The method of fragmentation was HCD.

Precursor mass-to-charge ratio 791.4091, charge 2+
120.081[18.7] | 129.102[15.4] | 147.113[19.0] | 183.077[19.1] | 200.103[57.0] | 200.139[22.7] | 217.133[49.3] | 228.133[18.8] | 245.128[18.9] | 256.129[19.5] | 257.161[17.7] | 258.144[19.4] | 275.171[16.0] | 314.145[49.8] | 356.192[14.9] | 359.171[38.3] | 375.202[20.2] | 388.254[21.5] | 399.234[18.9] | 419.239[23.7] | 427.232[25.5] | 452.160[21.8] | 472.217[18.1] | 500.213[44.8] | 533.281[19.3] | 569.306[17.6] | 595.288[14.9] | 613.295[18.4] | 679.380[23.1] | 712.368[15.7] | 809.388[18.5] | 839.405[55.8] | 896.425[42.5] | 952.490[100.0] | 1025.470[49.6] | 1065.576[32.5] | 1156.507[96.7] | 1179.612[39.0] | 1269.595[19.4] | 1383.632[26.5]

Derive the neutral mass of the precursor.
The m/z less the proton mass (1.00728), all multiplied by 2, is 1580.804 Da.

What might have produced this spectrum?
TGPFNLLC[+57.0215]YQLQK
Confidence in the match: 0.99

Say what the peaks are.
147.113 y(1)
275.171 y(2)
388.254 y(3)
679.380 y(5)
839.405 y(6)
952.490 y(7)
1065.576 y(8)
1179.612 y(9)
712.368 y(11)^2+
256.129 b(3)
129.102 y(1)-18
257.161 y(2)-18
258.144 y(2)-17
500.213 b(5)-17
613.295 b(6)-17
228.133 a(3)
359.171 internal-PFN
375.202 internal-FNL
452.160 internal-C[+57.0215]YQ
120.081 Imm-F

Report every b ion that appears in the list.
b3.

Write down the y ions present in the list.
y1, y2, y3, y5, y6, y7, y8, y9 and y11.

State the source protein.
Cleavage and polyadenylation specificity factor subunit 3 (CPSF3, Q9UKF6), residues 520 to 532.

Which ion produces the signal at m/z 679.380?
The peak at m/z 679.380 comes from y(5), that is, the last 5 residues (YQLQK), charge 1+.